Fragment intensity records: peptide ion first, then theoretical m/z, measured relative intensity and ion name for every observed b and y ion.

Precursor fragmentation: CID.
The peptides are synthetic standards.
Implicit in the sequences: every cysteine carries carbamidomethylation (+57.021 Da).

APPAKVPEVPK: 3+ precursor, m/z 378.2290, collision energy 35
147.113 1 y1
169.097 12 b2
233.145 1 b5++
244.166 1 y2
266.150 1 b3
282.679 1 b6++
285.168 2 y5++
331.205 1 b7++
334.703 1 y6++
337.187 1 b4
343.234 1 y3
398.750 1 y7++
434.269 1 y8++
445.261 1 b9++
465.282 1 b5
472.277 1 y4
482.795 100 y9++
531.321 4 y10++
564.350 1 b6
569.329 2 y5
661.403 1 b7
668.398 1 y6
796.493 1 y7
867.530 1 y8
889.514 1 b9

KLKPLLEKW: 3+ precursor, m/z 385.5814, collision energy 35
167.100 1 y2++
205.097 26 y1
231.621 1 y3++
234.171 2 b4++
242.186 20 b2
288.163 11 y4++
290.713 6 b5++
333.192 24 y2
344.705 1 y5++
347.255 5 b6++
370.281 9 b3
393.231 13 y6++
411.776 3 b7++
457.279 33 y7++
462.235 38 y3
467.334 34 b4
513.821 100 y8++
575.319 42 y4
580.418 1 b5
688.403 3 y5
693.502 1 b6
785.456 40 y6
822.545 8 b7
913.551 1 y7

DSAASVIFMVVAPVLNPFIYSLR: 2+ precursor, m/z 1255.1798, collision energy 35
375.235 1 y3
432.173 1 b5
531.241 1 b6
538.298 2 y4
644.325 1 b7
651.382 2 y5
695.398 1 y12++
744.932 1 y13++
791.393 2 b8
794.466 3 y14++
798.451 1 y6
895.504 9 y7
922.434 4 b9
933.521 2 y16++
1009.547 11 y8
1021.502 10 b10
1039.597 1 y18++
1118.632 2 y20++
1120.571 22 b11
1122.631 8 y9
1191.608 39 b12
1197.666 2 y22++
1221.699 2 y10
1288.661 1 b13
1318.752 100 y11
1387.729 2 b14
1389.789 35 y12
1488.857 15 y13
1500.813 4 b15
1587.926 5 y14
1614.856 4 b16
1711.909 1 b17
1718.966 3 y15
1858.977 1 b18
1866.035 2 y16
1972.061 1 b19
1979.119 1 y17

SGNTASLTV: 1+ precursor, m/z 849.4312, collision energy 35
259.104 1 b3
332.218 1 y3
360.151 4 b4
419.250 3 y4
431.188 15 b5
490.287 7 y5
518.221 13 b6
591.335 7 y6
631.305 83 b7
705.378 4 y7
732.352 100 b8
762.399 1 y8

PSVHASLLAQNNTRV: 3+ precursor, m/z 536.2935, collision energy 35
185.092 2 b2
188.121 1 y3++
211.113 4 b4++
245.143 1 y4++
246.632 1 b5++
274.187 9 y2
284.160 1 b3
290.148 6 b6++
302.164 4 y5++
346.690 20 b7++
366.193 21 y6++
375.235 21 y3
401.712 22 y7++
403.232 43 b8++
421.219 10 b4
438.751 84 b9++
458.254 17 y8++
489.278 49 y4
502.780 100 b10++
514.796 13 y9++
558.312 3 y10++
559.801 37 b11++
579.289 8 b6
593.831 2 y11++
603.321 77 y5
616.823 20 b12++
662.360 3 y12++
667.347 11 b13++
692.373 31 b7
711.894 4 y13++
731.379 55 y6
745.397 34 b14++
755.410 2 y14++
802.417 33 y7
805.457 40 b8
876.494 26 b9
915.501 6 y8
1004.552 5 b10
1028.585 1 y9
1115.617 1 y10
1118.595 1 b11
1186.654 1 y11
1232.638 1 b12

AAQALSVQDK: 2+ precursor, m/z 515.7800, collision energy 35
147.113 1 y1
262.140 13 y2
271.140 17 b3
342.177 24 b4
345.195 3 y6++
380.714 1 y7++
390.198 17 y3
444.743 66 y8++
455.261 62 b5
480.261 6 y9++
489.267 27 y4
542.293 15 b6
576.299 100 y5
641.362 6 b7
689.383 45 y6
760.420 52 y7
769.420 27 b8
884.447 5 b9
888.479 7 y8
959.516 1 y9

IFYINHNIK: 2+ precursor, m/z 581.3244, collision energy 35
260.197 2 y2
261.160 27 b2
313.174 1 y5++
374.240 9 y3
424.223 25 b3
451.248 74 y7++
451.730 74 b7++
508.272 1 b8++
511.299 14 y4
524.782 42 y8++
537.307 5 b4
625.342 47 y5
651.350 2 b5
738.426 43 y6
788.409 6 b6
901.489 100 y7
902.452 46 b7
1015.536 19 b8
1048.557 4 y8

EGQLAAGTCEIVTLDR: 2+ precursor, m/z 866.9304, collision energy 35
290.146 7 y2
315.130 7 b3
403.230 11 y3
428.214 7 b4
499.251 16 b5
503.255 1 y8++
504.278 59 y4
570.288 28 b6
582.290 1 y10++
603.346 36 y5
617.808 2 y11++
627.310 6 b7
653.327 4 y12++
709.869 24 y13++
716.430 8 y6
728.357 7 b8
773.898 5 y14++
802.409 5 y15++
845.473 19 y7
888.388 3 b9
1005.503 26 y8
1017.431 5 b10
1106.551 18 y9
1130.515 14 b11
1163.573 100 y10
1229.583 28 b12
1234.610 88 y11
1305.647 35 y12
1330.631 5 b13
1418.731 8 y13
1443.715 5 b14
1558.742 4 b15
1603.811 1 y15

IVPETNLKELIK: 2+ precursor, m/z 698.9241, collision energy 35
213.160 1 b2
260.197 1 y2
310.213 1 b3
372.255 1 y6++
373.281 1 y3
429.276 1 y7++
439.255 1 b4
448.266 1 b8++
479.800 1 y8++
502.324 1 y4
540.303 1 b5
544.322 1 y9++
569.329 1 b10++
592.848 100 y10++
625.871 1 b11++
630.419 1 y5
642.382 2 y11++
654.346 1 b6
743.503 1 y6
767.430 1 b7
857.545 1 y7
895.525 1 b8
958.593 1 y8
1024.567 1 b9
1087.636 1 y9
1137.651 1 b10
1184.688 8 y10
1250.735 1 b11
1283.757 1 y11

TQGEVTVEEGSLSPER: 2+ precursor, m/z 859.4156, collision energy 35
287.135 1 b3
304.162 1 y2
401.214 42 y3
416.178 5 b4
488.246 89 y4
502.238 1 y9++
515.246 10 b5
601.330 15 y5
602.296 2 y11++
616.294 6 b6
651.830 1 y12++
688.362 19 y6
715.362 15 b7
716.352 2 y13++
744.862 4 y14++
745.384 45 y7
808.892 3 y15++
844.405 7 b8
874.427 34 y8
973.447 12 b9
1003.469 100 y9
1030.469 9 b10
1102.537 33 y10
1117.501 7 b11
1203.585 80 y11
1230.585 33 b12
1302.654 27 y12
1317.617 31 b13
1414.670 1 b14
1431.696 3 y13
1488.718 31 y14
1543.712 4 b15

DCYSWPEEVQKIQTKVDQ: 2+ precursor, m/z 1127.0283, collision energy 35
361.172 1 y3
439.128 3 b3
489.267 6 y4
526.160 3 b4
544.309 1 y9++
590.314 7 y5
658.364 1 y11++
712.240 5 b5
718.373 8 y6
768.345 1 b12++
771.412 12 y13++
809.292 2 b6
831.457 8 y7
832.375 3 b13++
864.452 12 y14++
882.898 1 b14++
907.968 5 y15++
946.946 4 b15++
959.552 8 y8
989.499 8 y16++
996.480 46 b16++
1053.994 100 b17++
1067.377 3 b8
1069.515 41 y17++
1087.611 6 y9
1166.446 3 b9
1186.679 7 y10
1294.505 2 b10
1315.722 5 y11
1422.599 2 b11
1444.764 2 y12
1535.683 16 b12
1541.817 49 y13
1663.742 9 b13
1727.896 2 y14
1764.790 3 b14
1814.928 1 y15
1892.885 1 b15
1977.992 1 y16
1991.953 1 b16

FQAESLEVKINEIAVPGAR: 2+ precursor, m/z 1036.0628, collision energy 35
347.171 2 b3
400.230 64 y4
476.214 4 b4
499.299 18 y5
516.772 6 b9++
520.298 4 y10++
563.246 2 b5
570.336 27 y6
573.314 3 b10++
584.346 3 y11++
630.335 7 b11++
676.330 13 b6
683.420 34 y7
698.401 4 y13++
751.398 7 b13++
754.943 7 y14++
786.917 9 b14++
798.459 19 y15++
805.373 33 b7
812.462 25 y8
836.451 4 b15++
862.981 8 y16++
898.499 35 y17++
904.441 44 b8
913.488 10 b17++
926.505 63 y9
962.529 40 y18++
1039.589 18 y10
1145.620 34 b10
1167.684 100 y11
1259.663 16 b11
1266.753 96 y12
1388.706 18 b12
1395.795 41 y13
1501.790 18 b13
1508.880 15 y14
1572.827 12 b14
1595.911 18 y15
1671.895 94 b15
1724.954 3 y16
1768.948 2 b16
1795.991 11 y17
1825.969 2 b17
1897.007 11 b18
1924.050 4 y18